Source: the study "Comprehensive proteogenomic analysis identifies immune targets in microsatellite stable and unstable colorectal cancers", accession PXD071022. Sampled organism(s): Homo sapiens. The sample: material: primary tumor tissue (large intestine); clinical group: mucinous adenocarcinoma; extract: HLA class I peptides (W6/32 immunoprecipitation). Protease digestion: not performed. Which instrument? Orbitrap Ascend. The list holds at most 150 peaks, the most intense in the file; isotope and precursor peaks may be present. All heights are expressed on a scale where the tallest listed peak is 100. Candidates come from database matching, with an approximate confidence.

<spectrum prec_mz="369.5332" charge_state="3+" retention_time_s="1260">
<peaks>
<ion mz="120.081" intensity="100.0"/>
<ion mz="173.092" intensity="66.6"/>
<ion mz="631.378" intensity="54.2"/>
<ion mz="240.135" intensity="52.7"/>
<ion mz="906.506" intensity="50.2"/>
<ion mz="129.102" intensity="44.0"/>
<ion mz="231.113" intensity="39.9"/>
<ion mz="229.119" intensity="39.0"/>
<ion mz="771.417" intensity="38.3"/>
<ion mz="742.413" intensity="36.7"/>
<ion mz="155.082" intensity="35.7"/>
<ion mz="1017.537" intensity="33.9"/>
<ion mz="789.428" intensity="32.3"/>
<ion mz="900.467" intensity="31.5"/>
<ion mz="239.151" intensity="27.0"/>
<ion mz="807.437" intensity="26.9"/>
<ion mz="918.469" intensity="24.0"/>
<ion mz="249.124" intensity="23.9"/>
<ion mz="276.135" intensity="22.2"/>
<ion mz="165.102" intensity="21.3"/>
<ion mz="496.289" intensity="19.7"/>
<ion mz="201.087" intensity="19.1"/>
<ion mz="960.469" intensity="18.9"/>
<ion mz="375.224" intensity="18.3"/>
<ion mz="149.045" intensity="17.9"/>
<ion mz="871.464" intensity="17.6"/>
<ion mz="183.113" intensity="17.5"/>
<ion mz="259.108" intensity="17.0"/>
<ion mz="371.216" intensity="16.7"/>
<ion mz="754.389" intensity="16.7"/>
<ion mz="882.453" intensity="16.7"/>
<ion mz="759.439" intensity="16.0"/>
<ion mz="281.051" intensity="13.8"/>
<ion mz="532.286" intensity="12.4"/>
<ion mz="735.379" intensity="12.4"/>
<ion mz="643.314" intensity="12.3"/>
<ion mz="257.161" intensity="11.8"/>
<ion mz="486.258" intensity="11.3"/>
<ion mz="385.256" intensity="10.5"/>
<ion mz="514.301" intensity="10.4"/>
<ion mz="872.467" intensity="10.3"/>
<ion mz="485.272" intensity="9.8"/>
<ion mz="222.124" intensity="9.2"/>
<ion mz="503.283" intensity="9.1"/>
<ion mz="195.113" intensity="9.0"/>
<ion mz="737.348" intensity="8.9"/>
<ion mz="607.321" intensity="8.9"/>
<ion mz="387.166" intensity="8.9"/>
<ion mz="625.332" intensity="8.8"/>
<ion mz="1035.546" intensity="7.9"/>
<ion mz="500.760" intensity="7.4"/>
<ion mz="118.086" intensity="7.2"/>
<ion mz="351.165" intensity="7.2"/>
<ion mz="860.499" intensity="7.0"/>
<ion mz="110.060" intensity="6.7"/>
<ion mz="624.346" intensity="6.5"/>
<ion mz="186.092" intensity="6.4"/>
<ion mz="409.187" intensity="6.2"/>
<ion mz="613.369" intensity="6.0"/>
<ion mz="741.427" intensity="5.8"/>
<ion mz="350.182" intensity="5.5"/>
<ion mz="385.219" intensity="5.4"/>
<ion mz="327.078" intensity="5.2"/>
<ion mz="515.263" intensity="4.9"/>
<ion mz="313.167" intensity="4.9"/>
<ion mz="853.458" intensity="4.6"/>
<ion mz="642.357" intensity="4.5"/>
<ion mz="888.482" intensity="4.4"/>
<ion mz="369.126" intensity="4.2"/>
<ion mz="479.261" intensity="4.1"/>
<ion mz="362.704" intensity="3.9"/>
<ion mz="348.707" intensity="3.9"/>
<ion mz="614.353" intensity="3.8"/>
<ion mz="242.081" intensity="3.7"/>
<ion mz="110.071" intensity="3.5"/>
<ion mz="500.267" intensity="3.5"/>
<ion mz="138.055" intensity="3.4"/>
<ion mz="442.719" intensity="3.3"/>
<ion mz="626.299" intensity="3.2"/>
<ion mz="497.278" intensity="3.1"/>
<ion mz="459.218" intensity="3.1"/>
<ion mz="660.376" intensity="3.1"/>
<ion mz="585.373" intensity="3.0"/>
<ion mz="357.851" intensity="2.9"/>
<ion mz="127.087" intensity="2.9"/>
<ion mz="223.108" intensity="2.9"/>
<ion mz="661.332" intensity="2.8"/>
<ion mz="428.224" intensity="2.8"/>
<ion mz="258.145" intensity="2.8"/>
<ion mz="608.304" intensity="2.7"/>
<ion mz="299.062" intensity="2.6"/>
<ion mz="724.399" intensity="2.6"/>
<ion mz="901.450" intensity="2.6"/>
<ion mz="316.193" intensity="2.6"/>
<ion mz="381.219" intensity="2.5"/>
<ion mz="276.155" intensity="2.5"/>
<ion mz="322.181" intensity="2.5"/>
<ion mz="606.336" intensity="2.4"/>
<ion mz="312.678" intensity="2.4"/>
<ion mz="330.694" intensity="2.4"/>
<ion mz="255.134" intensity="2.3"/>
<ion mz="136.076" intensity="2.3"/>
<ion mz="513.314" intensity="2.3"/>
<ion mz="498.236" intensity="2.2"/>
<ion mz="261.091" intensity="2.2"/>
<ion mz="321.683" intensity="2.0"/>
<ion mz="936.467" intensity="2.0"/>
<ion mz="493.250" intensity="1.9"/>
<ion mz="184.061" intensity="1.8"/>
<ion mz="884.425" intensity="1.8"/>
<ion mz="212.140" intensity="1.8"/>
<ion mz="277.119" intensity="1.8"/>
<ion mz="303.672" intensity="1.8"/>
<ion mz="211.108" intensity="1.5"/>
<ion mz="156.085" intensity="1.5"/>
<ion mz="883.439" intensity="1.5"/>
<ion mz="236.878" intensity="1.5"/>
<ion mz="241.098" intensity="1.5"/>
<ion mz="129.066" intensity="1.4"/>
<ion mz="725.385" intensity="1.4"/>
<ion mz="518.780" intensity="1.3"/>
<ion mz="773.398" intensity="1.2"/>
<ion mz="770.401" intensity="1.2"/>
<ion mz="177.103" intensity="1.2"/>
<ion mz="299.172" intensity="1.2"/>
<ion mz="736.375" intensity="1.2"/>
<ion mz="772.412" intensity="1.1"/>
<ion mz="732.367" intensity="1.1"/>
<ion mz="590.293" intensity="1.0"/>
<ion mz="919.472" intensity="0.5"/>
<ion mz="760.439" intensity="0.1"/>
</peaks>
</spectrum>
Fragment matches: y1 at 118.09, Imm-F at 120.08, a2 at 173.09, b2 at 201.09, y2-H2O at 229.12, y5++ at 316.19, y6-H2O++ at 371.22, y3 at 375.22, internal QKQ at 385.22, internal KQK at 385.26, y4-H2O at 485.27, y4-NH3 at 486.26, y4 at 503.28, internal QKQK at 513.31, internal KQKE at 514.30, internal FQKQ at 532.29, y5-H2O at 613.37, y5-NH3 at 614.35, y5 at 631.38, b6 at 732.37, y6-H2O at 741.43, y6-NH3 at 742.41, y6 at 759.44, y6 M+1 at 760.44, y7 at 906.51, y8-H2O at 1017.54, y8 at 1035.55
Assignment: AEFQKQKEV
Confidence in the match: 99%
PTMs: none
Monoisotopic mass: 1105.5768 Da
Share of listed intensity explained: 38%
Bond coverage: 7 of 8
Order not fixed by the main ion series: K7-E8